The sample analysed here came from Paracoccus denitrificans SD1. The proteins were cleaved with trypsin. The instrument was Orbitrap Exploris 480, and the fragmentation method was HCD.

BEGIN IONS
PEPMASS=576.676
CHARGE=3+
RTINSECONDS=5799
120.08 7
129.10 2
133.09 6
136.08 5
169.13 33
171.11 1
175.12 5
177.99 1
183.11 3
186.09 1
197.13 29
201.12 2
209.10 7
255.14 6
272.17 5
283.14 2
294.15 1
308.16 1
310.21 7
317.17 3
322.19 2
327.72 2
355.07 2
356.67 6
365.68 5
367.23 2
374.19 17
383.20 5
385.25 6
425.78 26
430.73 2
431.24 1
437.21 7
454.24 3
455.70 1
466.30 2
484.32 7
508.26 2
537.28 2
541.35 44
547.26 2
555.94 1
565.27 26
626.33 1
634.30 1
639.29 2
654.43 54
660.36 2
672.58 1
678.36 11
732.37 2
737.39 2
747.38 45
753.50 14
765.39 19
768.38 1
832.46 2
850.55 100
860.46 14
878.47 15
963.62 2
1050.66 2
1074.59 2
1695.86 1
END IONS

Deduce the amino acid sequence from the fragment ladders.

The neutral mass of the precursor (m/z 576.676, 3+) is 1727.006 Da.

The y ladder begins at 19.018 (water plus a proton) and is read from the C-terminus:
y1 175.12: +156.10 = R
y2 272.17: +97.05 = P
y3 385.25: +113.08 = L/I
y4 484.32: +99.07 = V
y5 541.35: +57.03 = G
y6 654.43: +113.08 = L/I
y7 753.50: +99.07 = V
y8 850.55: +97.05 = P
y10 1050.66: +200.11 = possibly L/I + S, or T + V
From the end of the y ladder to the whole peptide (MH+): 677.35 = an unassigned stretch

Reading the b ions from the N-terminus, with a proton (1.007) as the start:
b2 209.10: +208.09 = possibly A + H
b3 322.19: +113.09 = L/I
b4 437.21: +115.02 = D
b5 565.27: +128.06 = Q
b6 678.36: +113.09 = L/I
b7 765.39: +87.03 = S
b8 878.47: +113.08 = L/I
b10 1074.59: +196.12 = possibly P + V

These singly charged ions give only part of the sequence: <208.09>LDQLSLPVLGVLPR. Leu and Ile weigh the same, so both are written L.

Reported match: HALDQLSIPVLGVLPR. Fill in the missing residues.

208.09: HA, 208.096 by calculation
The peptide's calculated mass is 1727.009 Da.

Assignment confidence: near certain
Matched peaks: 850.55 [y8] | 654.43 [y6] | 747.38 [b7-18] | 541.35 [y5] | 169.13 [int. PV-28] | 197.13 [int. PV] | 425.78 [y8^2+] | 565.27 [b5] | 765.39 [b7] | 374.19 [b7-18^2+] | 878.47 [b8] | 753.50 [y7] | 860.46 [b8-18] | 678.36 [b6] | 484.32 [y4] | 310.21 [int. IPV] | 437.21 [b4] | 209.10 [b2] | 385.25 [y3] | 255.14 [y2-17] | 175.12 [y1] | 272.17 [y2] | 383.20 [b7^2+] | 183.11 [int. LS-18] | 322.19 [b3] | 283.14 [b5^2+] | 367.23 [int. PVLG] | 430.73 [b8-18^2+] | 1050.66 [y10] | 327.72 [y6^2+] | 201.12 [int. LS] | 1074.59 [b10] | 547.26 [b5-18] | 466.30 [int. PVLGV] | 537.28 [a5] | 737.39 [a7] | 171.11 [int. LG]